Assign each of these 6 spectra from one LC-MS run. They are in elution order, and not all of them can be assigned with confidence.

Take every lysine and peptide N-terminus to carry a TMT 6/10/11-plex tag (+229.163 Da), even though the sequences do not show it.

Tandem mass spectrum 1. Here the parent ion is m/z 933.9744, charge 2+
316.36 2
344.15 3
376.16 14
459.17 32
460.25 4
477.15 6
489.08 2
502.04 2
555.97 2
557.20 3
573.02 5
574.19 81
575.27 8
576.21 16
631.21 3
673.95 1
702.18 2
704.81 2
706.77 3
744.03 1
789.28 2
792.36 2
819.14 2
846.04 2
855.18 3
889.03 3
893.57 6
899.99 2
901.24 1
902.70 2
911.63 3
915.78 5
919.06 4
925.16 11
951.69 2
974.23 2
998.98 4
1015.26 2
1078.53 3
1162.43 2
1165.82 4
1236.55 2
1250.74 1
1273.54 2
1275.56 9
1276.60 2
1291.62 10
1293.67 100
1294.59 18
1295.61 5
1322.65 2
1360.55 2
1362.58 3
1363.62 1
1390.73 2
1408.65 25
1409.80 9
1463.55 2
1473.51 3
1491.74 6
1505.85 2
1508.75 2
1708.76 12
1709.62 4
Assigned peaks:
  376.16 y1+
  576.21 y3+
  792.36 y5+
  893.57 y6+
  1078.53 y8+
  1293.67 y11+
  1408.65 y12+
  344.15 b1+
  459.17 b2+
  574.19 b3+
  631.21 b4+
  702.18 b5+
  789.28 b6+
  1291.62 b11+
  1491.74 b13+
  1275.56 y11-H2O+
  557.20 b3-NH3+
  1473.51 b13-H2O+
  925.16 precursor-H2O++
  460.25 b2+ isotope
  575.27 b3+ isotope
  1294.59 y11+ isotope
  1409.80 y12+ isotope
Putative peptide: NDN[+0.9840]GASGQTSESIK
Estimated confidence: high, 98%
Other contenders: -
Bond coverage: 10 of 13 | Protein: SAFB-like transcription modulator (SLTM, Q9NWH9)

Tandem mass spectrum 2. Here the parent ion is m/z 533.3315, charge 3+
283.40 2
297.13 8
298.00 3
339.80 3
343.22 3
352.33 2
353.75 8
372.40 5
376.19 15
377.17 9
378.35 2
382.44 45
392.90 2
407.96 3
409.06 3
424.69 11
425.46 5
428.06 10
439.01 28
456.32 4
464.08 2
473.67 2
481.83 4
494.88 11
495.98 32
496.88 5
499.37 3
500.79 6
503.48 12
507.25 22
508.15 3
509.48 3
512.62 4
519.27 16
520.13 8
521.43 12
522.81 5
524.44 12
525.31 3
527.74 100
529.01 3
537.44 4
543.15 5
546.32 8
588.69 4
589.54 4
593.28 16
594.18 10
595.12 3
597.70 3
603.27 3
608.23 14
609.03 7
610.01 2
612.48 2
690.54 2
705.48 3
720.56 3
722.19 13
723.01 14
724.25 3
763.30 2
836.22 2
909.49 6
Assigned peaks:
  376.19 y1+
  507.25 y2+
  608.23 y3+
  722.19 y4+
  503.48 y7++
  343.22 b1+
  456.32 b2+
  593.28 b3+
  353.75 b4++
  382.44 b5++
  439.01 b6++
  495.98 b7++
  546.32 b8++
  508.15 y2+ isotope
  609.03 y3+ isotope
Putative peptide: LIHLGLNTMK
Estimated confidence: high, 99%
Other contenders: -
Bond coverage: 9 of 9 | Protein: ATPase family gene 2 protein homolog A (AFG2A, Q8NB90)

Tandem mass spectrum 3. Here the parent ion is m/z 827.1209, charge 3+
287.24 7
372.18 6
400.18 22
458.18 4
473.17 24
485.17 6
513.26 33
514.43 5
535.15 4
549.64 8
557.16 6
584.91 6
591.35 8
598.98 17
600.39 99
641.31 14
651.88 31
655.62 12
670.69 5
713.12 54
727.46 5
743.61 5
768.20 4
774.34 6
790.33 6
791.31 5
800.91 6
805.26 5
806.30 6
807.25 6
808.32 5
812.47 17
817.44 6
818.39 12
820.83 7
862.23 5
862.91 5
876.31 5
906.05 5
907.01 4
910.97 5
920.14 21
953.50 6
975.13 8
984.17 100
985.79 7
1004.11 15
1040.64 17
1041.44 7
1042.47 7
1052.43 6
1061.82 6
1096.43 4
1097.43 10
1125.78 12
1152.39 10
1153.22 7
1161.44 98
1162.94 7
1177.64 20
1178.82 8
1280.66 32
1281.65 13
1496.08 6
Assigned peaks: -
Putative peptide: none found

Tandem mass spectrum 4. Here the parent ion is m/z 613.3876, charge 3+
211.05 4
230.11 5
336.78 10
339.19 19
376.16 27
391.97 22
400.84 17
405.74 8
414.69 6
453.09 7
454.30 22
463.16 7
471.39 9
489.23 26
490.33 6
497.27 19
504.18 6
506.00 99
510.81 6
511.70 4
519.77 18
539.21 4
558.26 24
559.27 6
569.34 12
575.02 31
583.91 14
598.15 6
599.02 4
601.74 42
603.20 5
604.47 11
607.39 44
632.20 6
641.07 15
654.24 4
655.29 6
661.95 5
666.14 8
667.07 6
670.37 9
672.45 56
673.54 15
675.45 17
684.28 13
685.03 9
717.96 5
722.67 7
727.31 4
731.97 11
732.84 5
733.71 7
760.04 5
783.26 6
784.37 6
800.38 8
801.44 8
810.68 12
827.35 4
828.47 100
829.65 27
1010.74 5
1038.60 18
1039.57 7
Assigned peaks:
  376.16 y1+
  489.23 y2+
  558.26 y3+
  672.45 y4+
  336.78 y4++
  800.38 y5+
  400.84 y5++
  506.00 y7++
  569.34 b3+
  670.37 b4+
  727.31 b5+
  828.47 b6+
  414.69 b6++
  463.16 b7++
  1038.60 b8+
  519.77 b8++
  583.91 b9++
  641.07 b10++
  675.45 b11++
  731.97 b12++
  655.29 y4-NH3+
  405.74 b6-H2O++
  454.30 b7-H2O++
  510.81 b8-H2O++
  575.02 b9-H2O++
  497.27 y7-NH3++ or y7-H2O++
  607.39 precursor-H2O+++
  490.33 y2+ isotope
  559.27 y3+ isotope
  673.54 y4+ isotope
  829.65 b6+ isotope
  1039.57 b8+ isotope
Putative peptide: LLITGTPLQNS[-18.0106]LK
Estimated confidence: fairly high, 90%
Other contenders: -
Bond coverage: 10 of 12

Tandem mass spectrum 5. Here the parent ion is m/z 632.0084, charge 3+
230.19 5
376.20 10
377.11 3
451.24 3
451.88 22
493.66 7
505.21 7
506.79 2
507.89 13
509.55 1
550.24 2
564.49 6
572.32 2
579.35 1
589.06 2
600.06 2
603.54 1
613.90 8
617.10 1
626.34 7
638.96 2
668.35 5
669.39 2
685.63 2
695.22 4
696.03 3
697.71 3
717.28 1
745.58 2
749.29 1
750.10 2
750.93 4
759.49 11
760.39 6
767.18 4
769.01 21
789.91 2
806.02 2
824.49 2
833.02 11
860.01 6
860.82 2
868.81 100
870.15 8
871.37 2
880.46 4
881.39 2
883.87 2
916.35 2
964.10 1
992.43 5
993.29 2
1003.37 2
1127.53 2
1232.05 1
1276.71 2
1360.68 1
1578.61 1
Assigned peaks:
  376.20 y1+
  668.35 y3+
  880.46 y5+
  638.96 y8++
  759.49 y10++
  507.89 b6++
  1127.53 b7+
  613.90 b8++
  669.39 y3+ isotope
  881.39 y5+ isotope
Putative peptide: FQIMNEIVYEK + a sodium ion in place of a proton (+21.982 Da) (site open)
Estimated confidence: fairly high, 90%
Other contenders: -
Protein: U5 small nuclear ribonucleoprotein 200 kDa helicase (SNRNP200, O75643)

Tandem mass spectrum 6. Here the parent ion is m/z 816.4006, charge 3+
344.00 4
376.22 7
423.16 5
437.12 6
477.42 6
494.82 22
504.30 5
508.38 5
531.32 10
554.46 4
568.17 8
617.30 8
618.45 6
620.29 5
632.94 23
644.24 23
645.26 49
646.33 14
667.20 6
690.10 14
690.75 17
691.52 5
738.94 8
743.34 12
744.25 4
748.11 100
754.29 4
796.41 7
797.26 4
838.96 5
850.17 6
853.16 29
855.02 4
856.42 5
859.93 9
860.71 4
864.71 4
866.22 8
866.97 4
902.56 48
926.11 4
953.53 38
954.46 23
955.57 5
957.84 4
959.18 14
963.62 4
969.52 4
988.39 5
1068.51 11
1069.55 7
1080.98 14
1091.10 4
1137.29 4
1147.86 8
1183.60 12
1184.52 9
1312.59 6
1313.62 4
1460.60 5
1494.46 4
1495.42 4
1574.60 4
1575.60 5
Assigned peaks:
  531.32 y4+
  644.24 y5+
  743.34 y6+
  856.42 y7+
  953.53 y8+
  1068.51 y9+
  1183.60 y10+
  1312.59 y11+
  1574.60 y13+
  645.26 b3+
  437.12 b5++
  988.39 b6+
  494.82 b6++
  568.17 b7++
  632.94 b8++
  690.75 b9++
  1494.46 b10+
  748.11 b10++
  796.41 b11++
  902.56 b13++
  959.18 b14++
  1080.98 b16++
  738.94 b10-H2O++
  617.30 a3+
  853.16 b12++ or y14++
  646.33 b3+ isotope
  744.25 y6+ isotope
  954.46 y8+ isotope
  1069.55 y9+ isotope
  1184.52 y10+ isotope
  1313.62 y11+ isotope
  1495.42 b10+ isotope
Putative peptide: MFHPMDFEDDPLVLNEIR
Estimated confidence: high, 99%
Other contenders: -
Bond coverage: 12 of 17 | Protein: 17S U2 SnRNP complex component HTATSF1 (HTATSF1, O43719)

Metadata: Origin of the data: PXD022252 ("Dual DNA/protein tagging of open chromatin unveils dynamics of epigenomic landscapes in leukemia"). The sample was taken from Homo sapiens. Sample conditions: material: nuclear lysate; extract: streptavidin enrichment of biotin-tagged chromatin proteins. Cleaved with trypsin. Instrument used: LTQ Orbitrap. Fragmentation used: CID. Fragment m/z values are accurate only to about 0.5.